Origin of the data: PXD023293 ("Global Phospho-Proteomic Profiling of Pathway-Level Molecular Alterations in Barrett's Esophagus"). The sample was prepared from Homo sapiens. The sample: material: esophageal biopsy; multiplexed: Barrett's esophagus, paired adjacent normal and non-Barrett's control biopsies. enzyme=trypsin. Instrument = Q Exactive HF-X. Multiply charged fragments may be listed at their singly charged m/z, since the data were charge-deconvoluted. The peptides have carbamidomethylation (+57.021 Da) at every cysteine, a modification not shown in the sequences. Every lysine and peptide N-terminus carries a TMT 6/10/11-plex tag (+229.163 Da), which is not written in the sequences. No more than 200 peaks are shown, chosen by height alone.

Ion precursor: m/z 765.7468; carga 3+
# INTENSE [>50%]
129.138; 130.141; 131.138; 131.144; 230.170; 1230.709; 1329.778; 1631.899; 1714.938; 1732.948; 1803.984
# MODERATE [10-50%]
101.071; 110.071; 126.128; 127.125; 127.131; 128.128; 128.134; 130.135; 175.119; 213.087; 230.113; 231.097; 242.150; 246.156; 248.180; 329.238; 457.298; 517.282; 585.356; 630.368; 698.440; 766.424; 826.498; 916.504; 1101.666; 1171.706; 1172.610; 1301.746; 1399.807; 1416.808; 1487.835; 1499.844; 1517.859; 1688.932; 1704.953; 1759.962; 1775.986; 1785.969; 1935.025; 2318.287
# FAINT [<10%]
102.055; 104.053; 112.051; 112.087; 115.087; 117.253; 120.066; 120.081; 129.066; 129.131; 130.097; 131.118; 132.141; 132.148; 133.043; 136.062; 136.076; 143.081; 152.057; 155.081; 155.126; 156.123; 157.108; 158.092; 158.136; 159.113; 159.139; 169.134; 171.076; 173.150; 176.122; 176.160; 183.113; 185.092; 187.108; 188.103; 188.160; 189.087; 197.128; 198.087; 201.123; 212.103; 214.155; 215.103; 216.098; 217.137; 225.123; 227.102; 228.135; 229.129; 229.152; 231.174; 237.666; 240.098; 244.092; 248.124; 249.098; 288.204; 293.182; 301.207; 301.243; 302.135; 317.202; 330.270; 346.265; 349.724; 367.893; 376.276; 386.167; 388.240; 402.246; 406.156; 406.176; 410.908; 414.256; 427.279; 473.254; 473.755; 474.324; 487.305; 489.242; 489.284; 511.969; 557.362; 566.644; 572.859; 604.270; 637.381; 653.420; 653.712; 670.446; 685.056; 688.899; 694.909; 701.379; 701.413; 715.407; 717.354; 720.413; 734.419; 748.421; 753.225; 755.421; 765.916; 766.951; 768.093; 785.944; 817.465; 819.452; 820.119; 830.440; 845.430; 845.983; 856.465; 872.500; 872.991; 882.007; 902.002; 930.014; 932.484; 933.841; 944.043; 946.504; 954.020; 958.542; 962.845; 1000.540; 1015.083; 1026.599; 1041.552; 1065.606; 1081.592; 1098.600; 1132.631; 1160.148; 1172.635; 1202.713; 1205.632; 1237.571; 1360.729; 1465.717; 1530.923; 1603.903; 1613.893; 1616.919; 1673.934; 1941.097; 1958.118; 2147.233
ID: SAELNKEVSTNTAMIQT
Probability: 99%
Chemical formula: C91[13C]8H169N23[15N]2O34S; Calculated mass: 2294.2194 Da; Precursor error: -0.3 ppm; Source protein: Keratin, type I cytoskeletal 13 (KRT13, P13646); Species: Homo sapiens; Termini: one end was not made by the enzyme
Interpreted peaks:
120.066 → y1
248.124 → y2
317.202 → b1
388.240 → b2
517.282 → b3
630.368 → b4
1101.666 → b6
1230.709 → b7
1329.778 → b8
1416.808 → b9
1517.859 → b10
1631.899 → b11
1732.948 → b12
1803.984 → b13
1935.025 → b14
102.055 → y1-H2O
230.113 → y2-H2O
231.097 → y2-NH3
1499.844 → b10-H2O
1613.893 → b11-H2O
1714.938 → b12-H2O
1785.969 → b13-H2O
489.284 → a3
1202.713 → a7
1603.903 → a11
1704.953 → a12
1775.986 → a13
159.113 → VS-CO internal
171.076 → ST-H2O internal
187.108 → VS internal
188.103 → TN-CO internal
189.087 → ST internal
198.087 → TN-H2O internal
214.155 → IQ-CO internal
216.098 → TN internal
228.135 → LN internal
242.150 → IQ internal
487.305 → KE internal
101.071 → Q immonium
104.053 → M immonium
230.170 → whole tag
126.128 → reporter ion
127.125 → reporter ion
127.131 → reporter ion
128.128 → reporter ion
128.134 → reporter ion
129.131 → reporter ion
129.138 → reporter ion
130.135 → reporter ion
130.141 → reporter ion
131.138 → reporter ion
131.144 → reporter ion
132.141 → reporter ion isotope
132.148 → reporter ion isotope
231.174 → whole tag isotope